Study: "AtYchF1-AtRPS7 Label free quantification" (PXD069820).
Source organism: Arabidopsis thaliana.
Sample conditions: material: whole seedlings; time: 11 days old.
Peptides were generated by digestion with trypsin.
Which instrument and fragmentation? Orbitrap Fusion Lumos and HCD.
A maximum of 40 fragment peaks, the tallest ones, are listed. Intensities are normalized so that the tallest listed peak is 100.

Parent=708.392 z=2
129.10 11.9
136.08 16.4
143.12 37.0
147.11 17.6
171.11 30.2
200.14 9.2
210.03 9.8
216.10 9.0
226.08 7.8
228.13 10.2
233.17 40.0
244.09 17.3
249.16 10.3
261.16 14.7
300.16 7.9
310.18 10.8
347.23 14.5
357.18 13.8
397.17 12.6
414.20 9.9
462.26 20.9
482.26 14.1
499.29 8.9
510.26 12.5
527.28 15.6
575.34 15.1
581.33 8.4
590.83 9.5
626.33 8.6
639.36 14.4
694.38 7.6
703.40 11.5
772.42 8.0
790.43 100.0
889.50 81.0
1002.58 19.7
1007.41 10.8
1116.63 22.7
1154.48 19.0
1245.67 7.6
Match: GLENLVSQIDTVK (99%)
PTMs: none | Elemental formula: C61H106N16O22 | Matched intensity: 73% | Cleavages seen: 10 of 12 | Organism: Arabidopsis thaliana | Precursor neutral mass: 1414.769 Da
Peak annotations:
129.10: y1-H2O
143.12: a2
147.11: y1
171.11: b2
200.14: internal NL-CO
216.10: internal SQ
226.08: internal EN-H2O
228.13: internal NL
244.09: internal EN
300.16: b3
347.23: y3
357.18: internal LEN
397.17: b4-NH3
414.20: b4
462.26: y4
499.29: a5
510.26: b5-NH3
527.28: b5
575.34: y5
703.40: y6
772.42: y7-H2O
790.43: y7
889.50: y8
1002.58: y9
1116.63: y10
1245.67: y11